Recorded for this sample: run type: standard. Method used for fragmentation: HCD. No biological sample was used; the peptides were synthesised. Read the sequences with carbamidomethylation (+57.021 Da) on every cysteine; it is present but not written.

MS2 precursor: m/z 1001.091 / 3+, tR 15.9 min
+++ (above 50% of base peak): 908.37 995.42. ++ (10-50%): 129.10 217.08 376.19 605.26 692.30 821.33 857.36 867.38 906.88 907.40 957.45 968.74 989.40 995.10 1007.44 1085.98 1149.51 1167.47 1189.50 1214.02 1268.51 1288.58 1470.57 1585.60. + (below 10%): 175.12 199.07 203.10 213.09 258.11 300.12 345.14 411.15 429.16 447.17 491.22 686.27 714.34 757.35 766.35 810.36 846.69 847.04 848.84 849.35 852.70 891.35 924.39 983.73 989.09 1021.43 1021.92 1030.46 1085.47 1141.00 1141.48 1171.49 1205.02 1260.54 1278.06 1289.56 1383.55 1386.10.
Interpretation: ETSEQEGAKNDVKDSDTCVSESNDNSR - 0.99
Calculated mass: 3000.2487 Da | Share of listed intensity explained: 82% | Residues the ladder does not order: E1-T2, S3-E4, G7-A8, N10-D11, N25-S26
Interpreted peaks: y1 (175.12), int SE-18 (199.07), a2 (203.10), b2-18 (213.09), int SE (217.08), int EQ (258.11), b3-18 (300.12), int SEQ (345.14), y3 (376.19), b4-18 (429.16), b4 (447.17), y4 (491.22), y5 (605.26), b6-18 (686.27), y6 (692.30), b14-18(2+) (757.35), b14(2+) (766.35), y7 (821.33), y15-17(2+) (848.84), y15(2+) (857.36), b16(2+) (867.38), y8-17 (891.35), y16(2+) (906.88), y8 (908.37), b18-17(2+) (989.40), p-18(3+) (995.10), p-17(3+) (995.42), y9 (1007.44), y18(2+) (1021.43), y19(2+) (1085.47), y19(2+)+i (1085.98), y21-17(2+) (1141.00), y21(2+) (1149.51), y10 (1167.47), b11-18 (1171.49), b11 (1189.50), y22-18(2+) (1205.02), y22(2+) (1214.02), y11 (1268.51), y23(2+) (1278.06), b12 (1288.58), y12 (1383.55), y25(2+) (1386.10), y13 (1470.57), y14 (1585.60)